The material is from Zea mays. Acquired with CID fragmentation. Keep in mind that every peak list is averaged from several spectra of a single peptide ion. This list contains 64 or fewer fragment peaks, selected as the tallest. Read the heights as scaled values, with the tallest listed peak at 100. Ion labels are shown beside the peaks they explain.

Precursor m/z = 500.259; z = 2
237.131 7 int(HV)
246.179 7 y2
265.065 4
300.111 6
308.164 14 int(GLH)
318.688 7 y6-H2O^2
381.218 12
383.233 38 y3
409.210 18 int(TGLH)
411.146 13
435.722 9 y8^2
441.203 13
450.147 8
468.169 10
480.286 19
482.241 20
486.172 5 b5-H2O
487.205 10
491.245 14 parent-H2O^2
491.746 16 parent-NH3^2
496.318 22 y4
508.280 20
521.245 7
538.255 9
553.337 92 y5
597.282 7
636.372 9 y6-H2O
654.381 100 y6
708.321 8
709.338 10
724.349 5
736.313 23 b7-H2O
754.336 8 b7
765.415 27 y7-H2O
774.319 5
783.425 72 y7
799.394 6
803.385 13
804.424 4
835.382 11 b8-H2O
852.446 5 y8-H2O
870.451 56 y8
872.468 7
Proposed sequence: ESETGLHVK (0.99)
Modifications: none | Molecular formula: C42H70N12O16 | Theoretical neutral mass: 998.5033 Da | Matched intensity: 72% | Bonds covered: 7 of 8